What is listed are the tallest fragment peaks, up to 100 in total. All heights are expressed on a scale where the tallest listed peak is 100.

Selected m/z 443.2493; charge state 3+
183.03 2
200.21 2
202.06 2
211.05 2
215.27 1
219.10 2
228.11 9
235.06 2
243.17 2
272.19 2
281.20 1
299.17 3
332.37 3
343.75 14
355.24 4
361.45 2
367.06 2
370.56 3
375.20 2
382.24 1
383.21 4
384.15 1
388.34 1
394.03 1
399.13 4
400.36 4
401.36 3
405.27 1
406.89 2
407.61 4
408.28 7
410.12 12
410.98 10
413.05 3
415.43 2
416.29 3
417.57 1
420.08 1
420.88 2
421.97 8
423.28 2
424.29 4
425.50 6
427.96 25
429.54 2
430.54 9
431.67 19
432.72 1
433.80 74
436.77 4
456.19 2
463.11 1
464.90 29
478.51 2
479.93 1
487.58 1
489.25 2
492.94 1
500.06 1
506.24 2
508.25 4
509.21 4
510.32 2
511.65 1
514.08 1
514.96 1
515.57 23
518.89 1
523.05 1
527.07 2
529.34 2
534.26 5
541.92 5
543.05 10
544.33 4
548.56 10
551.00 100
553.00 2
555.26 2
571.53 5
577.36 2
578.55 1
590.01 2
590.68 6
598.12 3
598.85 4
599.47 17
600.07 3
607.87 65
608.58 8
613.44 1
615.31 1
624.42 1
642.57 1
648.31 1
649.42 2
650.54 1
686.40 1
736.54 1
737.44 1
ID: INATLETK[Carbamidomethyl]QPR
How sure: fair, 70%
Other candidates: another sequence or form (speculative, 30%)
Neutral mass: 1326.726 Da
Assignments:
- 343.75: y5 2+
- 408.28: y6 2+
- 515.57: y8 2+
- 551.00: y9 2+
- 607.87: y10 2+
- 228.11: b2
- 299.17: b3
- 464.90: y7 2+ or b8 2+

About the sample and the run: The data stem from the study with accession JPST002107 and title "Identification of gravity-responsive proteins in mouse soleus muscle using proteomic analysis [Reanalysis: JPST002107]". Sample origin: Mus musculus. Conditions of this sample: strain: C57BL/6J; material: soleus muscle; treatment: hindlimb unloading. Cleavage enzyme: trypsin. Analysis was carried out on LTQ Orbitrap Elite. Fragment m/z values are accurate only to about 0.5.